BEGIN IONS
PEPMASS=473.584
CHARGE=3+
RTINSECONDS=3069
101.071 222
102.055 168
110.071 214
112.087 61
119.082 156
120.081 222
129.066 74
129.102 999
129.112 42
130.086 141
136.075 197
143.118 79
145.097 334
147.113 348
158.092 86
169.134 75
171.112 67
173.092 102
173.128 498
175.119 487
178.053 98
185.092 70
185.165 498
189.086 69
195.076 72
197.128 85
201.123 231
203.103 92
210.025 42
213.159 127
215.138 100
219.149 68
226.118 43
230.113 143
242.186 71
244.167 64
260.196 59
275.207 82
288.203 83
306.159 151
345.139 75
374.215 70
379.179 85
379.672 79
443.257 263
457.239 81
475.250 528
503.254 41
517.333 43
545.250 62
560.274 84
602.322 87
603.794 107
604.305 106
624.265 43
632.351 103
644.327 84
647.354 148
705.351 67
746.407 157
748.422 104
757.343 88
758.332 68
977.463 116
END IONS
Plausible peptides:
  LVTQDTEN(+0.98)ELKK (probable, 95%)
PTMs: deamidation on N8; Theoretical neutral mass: 1417.7300 Da; Intensity explained: 30%; Measured neutral mass: 1417.730 Da; Order not shown by the fragments: L1-V2, T3-N8, E9-L10
Ions assigned: 147.113 -> y1, 275.207 -> y2, 517.333 -> y4, 603.794 -> y10²⁺, 213.159 -> b2, 129.102 -> y1-H2O, 130.086 -> y1-NH3, 644.327 -> y11-H2O²⁺, 185.165 -> a2, 101.071 -> immonium Q, 102.055 -> immonium E

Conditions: In terms of species, the sample is from Homo sapiens. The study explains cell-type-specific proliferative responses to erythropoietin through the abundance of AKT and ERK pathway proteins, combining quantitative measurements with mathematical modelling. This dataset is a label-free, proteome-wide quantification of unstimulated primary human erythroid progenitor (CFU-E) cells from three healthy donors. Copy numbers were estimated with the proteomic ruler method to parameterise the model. Conditions of this sample: strain: primary erythroid progenitor (CFU-E) cells; material: whole cell lysate; clinical group: healthy donor; treatment: unstimulated, growth factor deprived; method: label-free LC-MS/MS, Q Exactive. Proteolysis was carried out with trypsin. Precursors were fragmented using HCD.